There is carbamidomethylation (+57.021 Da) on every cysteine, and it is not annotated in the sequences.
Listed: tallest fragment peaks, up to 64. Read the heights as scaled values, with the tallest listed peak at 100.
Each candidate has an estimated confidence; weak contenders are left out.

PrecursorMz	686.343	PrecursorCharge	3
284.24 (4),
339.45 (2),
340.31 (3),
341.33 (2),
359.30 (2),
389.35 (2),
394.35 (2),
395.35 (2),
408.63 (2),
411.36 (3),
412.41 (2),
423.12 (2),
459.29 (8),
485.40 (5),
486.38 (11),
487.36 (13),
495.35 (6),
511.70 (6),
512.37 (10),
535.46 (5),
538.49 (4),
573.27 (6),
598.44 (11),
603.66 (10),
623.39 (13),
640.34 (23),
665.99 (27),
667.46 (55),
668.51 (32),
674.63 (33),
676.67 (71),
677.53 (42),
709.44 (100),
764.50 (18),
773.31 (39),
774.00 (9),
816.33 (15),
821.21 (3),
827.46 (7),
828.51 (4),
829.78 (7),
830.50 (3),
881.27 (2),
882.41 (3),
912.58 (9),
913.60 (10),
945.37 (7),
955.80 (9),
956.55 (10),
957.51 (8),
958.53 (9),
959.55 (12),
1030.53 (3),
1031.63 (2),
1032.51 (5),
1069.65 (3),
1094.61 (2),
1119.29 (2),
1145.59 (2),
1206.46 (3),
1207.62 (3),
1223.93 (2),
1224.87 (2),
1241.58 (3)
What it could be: {"VNANIGASPNSSEINEELAK": "highly likely"}
Calculated monoisotopic mass: 2056.0073 Da | Matched intensity: 39% | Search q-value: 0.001 | From protein: Phosphomethylpyrimidine synthase (thiC, B1XIG4) | Measured neutral mass: 2056.007 Da
Ion assignments: 709.44 (y13^2); 773.31 (y15^2); 665.99 (y12^2); 640.34 (b7); 764.50 (y15-H2O^2); 816.33 (y7); 623.39 (b7-NH3); 512.37 (b5); 913.60 (y18-H2O^2); 955.80 (b19^2); 945.37 (y8); 495.35 (b5-NH3); 1032.51 (y9); 1241.58 (b13)

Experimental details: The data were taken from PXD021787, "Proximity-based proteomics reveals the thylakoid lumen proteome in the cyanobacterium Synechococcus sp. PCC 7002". Species in the dataset: Synechococcus sp. and Picosynechococcus sp. PCC 7002. APEX2 proximity labelling was used to map the thylakoid lumen proteome of the cyanobacterium Synechococcus sp. PCC 7002. Biotinylated proteins from cells expressing lumen-targeted PsbU-APEX2 were compared with those from cells expressing cytoplasmic GFP-APEX2 (two independent samples each) by label-free proteomics. Enzyme: trypsin. The experiment used Q Exactive HF-X as its mass spectrometer. Fragment masses are of low resolution, good to about 0.5 m/z.